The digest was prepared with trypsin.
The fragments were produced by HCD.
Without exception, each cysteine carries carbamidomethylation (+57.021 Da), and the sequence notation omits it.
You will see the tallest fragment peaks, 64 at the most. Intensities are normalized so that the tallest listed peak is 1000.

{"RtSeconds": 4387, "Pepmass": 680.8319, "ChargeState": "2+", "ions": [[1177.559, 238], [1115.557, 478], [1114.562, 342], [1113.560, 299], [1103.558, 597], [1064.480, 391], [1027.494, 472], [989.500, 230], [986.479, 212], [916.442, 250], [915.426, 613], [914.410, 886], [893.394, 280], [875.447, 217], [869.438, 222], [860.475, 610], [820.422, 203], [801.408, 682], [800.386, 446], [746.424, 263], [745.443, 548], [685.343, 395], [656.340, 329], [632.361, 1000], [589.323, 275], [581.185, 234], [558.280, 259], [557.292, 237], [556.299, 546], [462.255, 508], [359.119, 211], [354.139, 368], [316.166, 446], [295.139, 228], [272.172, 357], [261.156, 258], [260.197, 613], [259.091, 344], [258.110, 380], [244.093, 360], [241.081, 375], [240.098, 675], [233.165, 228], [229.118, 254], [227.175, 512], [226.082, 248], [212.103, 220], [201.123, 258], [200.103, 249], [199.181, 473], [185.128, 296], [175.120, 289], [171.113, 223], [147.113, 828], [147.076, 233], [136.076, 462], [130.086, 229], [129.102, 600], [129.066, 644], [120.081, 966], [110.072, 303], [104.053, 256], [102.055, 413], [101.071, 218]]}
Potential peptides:
1. EQNEDLGLSDIK (confidence 99%)
Modifications: none
Chemical formula: C56H93N15O24
Matched intensity: 32%
Backbone bonds with an ion: 7 of 11
Assignments:
* 147.113 = y1
* 260.197 = y2
* 462.255 = y4
* 632.361 = y6
* 745.443 = y7
* 860.475 = y8
* 1103.558 = y10
* 258.110 = b2
* 129.102 = y1-18
* 130.086 = y1-17
* 240.098 = b2-18
* 241.081 = b2-17
* 354.139 = b3-18
* 102.055 = a1
* 359.119 = int NED
* 101.071 = imm. Q